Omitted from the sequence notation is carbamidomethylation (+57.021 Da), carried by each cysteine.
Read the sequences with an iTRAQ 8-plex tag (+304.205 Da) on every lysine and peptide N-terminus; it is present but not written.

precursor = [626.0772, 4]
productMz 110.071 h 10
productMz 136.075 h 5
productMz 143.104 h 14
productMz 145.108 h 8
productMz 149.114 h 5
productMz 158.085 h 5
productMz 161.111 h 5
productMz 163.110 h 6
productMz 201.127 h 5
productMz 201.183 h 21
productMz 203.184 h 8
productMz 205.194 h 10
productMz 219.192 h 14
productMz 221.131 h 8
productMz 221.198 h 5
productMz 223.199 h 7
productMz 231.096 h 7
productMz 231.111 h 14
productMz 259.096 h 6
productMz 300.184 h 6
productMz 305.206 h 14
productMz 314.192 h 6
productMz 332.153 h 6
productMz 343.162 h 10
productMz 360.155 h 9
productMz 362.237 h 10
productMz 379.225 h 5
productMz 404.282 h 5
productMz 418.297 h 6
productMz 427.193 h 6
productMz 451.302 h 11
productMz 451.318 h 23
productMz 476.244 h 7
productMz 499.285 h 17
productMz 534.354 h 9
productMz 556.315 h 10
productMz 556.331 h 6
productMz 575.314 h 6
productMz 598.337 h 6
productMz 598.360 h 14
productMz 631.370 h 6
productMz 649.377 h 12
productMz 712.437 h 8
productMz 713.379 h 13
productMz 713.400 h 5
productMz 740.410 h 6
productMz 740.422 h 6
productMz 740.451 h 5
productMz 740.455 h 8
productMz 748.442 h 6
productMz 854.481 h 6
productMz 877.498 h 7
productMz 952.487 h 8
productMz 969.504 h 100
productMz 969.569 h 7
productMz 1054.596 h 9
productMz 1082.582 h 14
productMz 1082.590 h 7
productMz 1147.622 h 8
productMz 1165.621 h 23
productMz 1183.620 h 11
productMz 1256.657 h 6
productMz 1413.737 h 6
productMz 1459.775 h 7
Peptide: GHGAINDLTFTEEVDM[Oxidation]K, very strong, 99%
Elemental formula: C94[13C]14H173N27[15N]2O36S
Monoisotopic mass: 2500.2729 Da
Precursor mass error: +2.7 ppm
Intensity explained: 51%
Backbone bonds with an ion: 11 of 16
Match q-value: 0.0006
Protein: Inter-alpha-trypsin inhibitor heavy chain H3 (ITIH3, A0ABI8ADJ3)
Residues: 514-530
Organism: Felis catus
Residues whose order the peaks leave open: A4-I5, F10-V14
What each peak is: 110.071 immonium H; 231.096 int(TE); 343.162 int(IND); 362.237 b1; 451.318 y1; 476.244 b7-H2O^2; 499.285 b2; 534.354 y2-CH4SO; 556.315 b3; 598.360 y2; 649.377 y3-CH4SO; 712.437 a5; 713.379 y3; 740.422 b5; 854.481 b6; 877.498 y5-CH4SO; 952.487 b15^2; 969.504 b7; 1054.596 a8; 1082.590 b8; 1165.621 b9-H2O; 1183.620 b9; 1413.737 b11-H2O

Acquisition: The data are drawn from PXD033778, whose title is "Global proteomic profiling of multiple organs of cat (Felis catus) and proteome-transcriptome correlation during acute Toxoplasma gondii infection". Derived from Felis catus. Recorded for this sample: time: 7 days post-infection. For digestion, trypsin was used. The peptides were measured on TripleTOF 5600.